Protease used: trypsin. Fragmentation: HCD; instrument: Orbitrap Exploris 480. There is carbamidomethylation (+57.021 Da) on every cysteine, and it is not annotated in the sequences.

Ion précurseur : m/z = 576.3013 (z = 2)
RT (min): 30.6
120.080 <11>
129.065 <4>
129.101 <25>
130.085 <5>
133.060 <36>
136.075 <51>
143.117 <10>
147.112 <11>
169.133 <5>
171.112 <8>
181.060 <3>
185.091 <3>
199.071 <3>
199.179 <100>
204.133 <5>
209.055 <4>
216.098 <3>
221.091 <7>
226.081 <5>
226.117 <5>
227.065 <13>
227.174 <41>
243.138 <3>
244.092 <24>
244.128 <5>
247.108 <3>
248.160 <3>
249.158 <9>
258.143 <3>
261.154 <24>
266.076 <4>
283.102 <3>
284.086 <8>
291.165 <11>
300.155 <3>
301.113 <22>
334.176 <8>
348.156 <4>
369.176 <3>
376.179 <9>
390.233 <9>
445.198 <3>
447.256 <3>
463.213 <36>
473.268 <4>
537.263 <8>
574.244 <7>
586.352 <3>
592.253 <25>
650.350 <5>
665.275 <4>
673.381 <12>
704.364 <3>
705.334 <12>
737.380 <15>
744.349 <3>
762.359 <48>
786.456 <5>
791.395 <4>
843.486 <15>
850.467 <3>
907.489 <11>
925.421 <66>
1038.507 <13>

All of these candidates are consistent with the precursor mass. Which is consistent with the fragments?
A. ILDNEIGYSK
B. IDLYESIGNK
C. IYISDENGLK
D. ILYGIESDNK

Pick D, ILYGIESDNK. A count of matched b and y ions gives 5 for A, 3 for B, 4 for C and 12 for D.

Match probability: 90%
Assignments:
y1-H2O 129.101
y1-NH3 130.085
Imm-Y 136.075
int. GI-CO 143.117
y1 147.112
int. GI 171.112
a2 199.179
int. YG 221.091
b2 227.174
y2-NH3 244.128
y2 261.154
int. GIE 300.155
int. LYG 334.176
y3 376.179
b3 390.233
y4-H2O 445.198
b4 447.256
y4 463.213
y5-H2O 574.244
y5 592.253
y6 705.334
y7-H2O 744.349
y7 762.359
y8 925.421
y9 1038.507